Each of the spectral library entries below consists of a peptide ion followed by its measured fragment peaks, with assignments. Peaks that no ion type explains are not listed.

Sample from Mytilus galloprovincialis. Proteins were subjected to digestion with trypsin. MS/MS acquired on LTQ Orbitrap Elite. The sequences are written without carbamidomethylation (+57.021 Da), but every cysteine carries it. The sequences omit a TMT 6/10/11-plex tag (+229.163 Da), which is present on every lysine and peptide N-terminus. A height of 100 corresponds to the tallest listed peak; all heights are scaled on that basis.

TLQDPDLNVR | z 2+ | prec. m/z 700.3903
112.086	5	imm(R-NH3)
158.092	7	y1-NH3
175.119	39	y1
230.170	96	tag ion
257.160	4	y2-NH3
274.187	7	y2
303.222	11	a1
326.170	6	internal PDL
328.114	6	internal DPD
331.218	21	b1
371.203	9	y3-NH3
388.231	5	y3
440.214	13	internal PDLN
444.301	15	b2
501.314	52	y4
539.280	5	internal PDLNV
544.363	4	a3
572.359	5	b3
687.386	39	b4
696.364	5	y6-NH3
713.393	100	y6
899.467	31	b6
956.472	4	y8
1069.554	7	y9
Confidence in the match: confident, 99%

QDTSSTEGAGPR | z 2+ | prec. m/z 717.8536
158.092	19	y1-NH3
175.119	20	y1
230.170	100	tag ion
255.145	57	y2-NH3
272.173	15	y2
312.166	65	y3-NH3
330.234	30	a1
358.229	20	b1
440.227	10	y5-NH3
457.251	72	y5
473.255	56	b2
574.303	19	b3
748.367	17	b5
861.403	21	y9
962.449	70	y10
1035.476	31	b8
1077.475	33	y11
Confidence in the match: confident, 99%

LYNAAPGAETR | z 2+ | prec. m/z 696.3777
136.076	6	imm(Y)
158.092	10	y1-NH3
175.119	27	y1
226.119	19	internal APG
230.170	100	tag ion
259.140	11	y2-NH3
276.166	37	y2
315.259	29	a1
343.254	30	b1
349.151	9	internal YNA
355.161	17	internal PGAE
456.208	4	internal PGAET
478.323	5	a2
506.317	17	b2
533.269	5	y5
592.365	8	a3
613.294	24	y6-NH3
620.361	35	b3
630.320	23	y6
663.402	17	a4
684.331	4	y7-NH3
691.397	37	b4
701.358	11	y7
734.440	7	a5
762.435	26	b5
772.394	11	y8
886.435	14	y9
916.501	4	b7
1049.499	20	y10
1391.746	13	prec
Confidence in the match: confident, 99%

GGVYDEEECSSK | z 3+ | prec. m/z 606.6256
102.055	36	imm(E)
133.043	14	imm(C(cam))
136.076	29	imm(Y)
230.170	50	tag ion
287.192	3	b1
316.218	6	a2
344.213	22	b2
376.275	39	y1
415.286	33	a3
443.281	64	b3
463.308	27	y2
532.330	9	y3-H2O
550.340	37	y3
710.370	19	y4
721.372	100	b5
821.405	3	y5-H2O
822.419	19	a6
839.414	6	y5
850.414	33	b6
951.461	10	a7
979.456	15	b7
Confidence in the match: confident, 99%

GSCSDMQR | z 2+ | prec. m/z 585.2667
101.071	8	imm(Q)
104.053	11	imm(M)
112.087	10	imm(R-NH3)
133.043	7	imm(C(cam))
158.093	12	y1-NH3
175.119	51	y1
230.170	33	tag ion
259.197	5	a1
286.151	15	y2-NH3
287.191	9	b1
303.177	9	y2
345.086	3	internal CSD-H2O
346.229	5	a2
363.096	9	internal CSD
374.224	8	b2
417.193	5	y3-NH3
434.218	50	y3
450.129	5	internal SCSD
506.259	9	a3
534.254	16	b3
593.291	7	a4
621.287	10	b4
636.278	5	y5
736.314	100	b5
796.307	4	y6
839.359	5	a6
867.351	6	b6
1169.524	12	prec
Confidence in the match: confident, 99%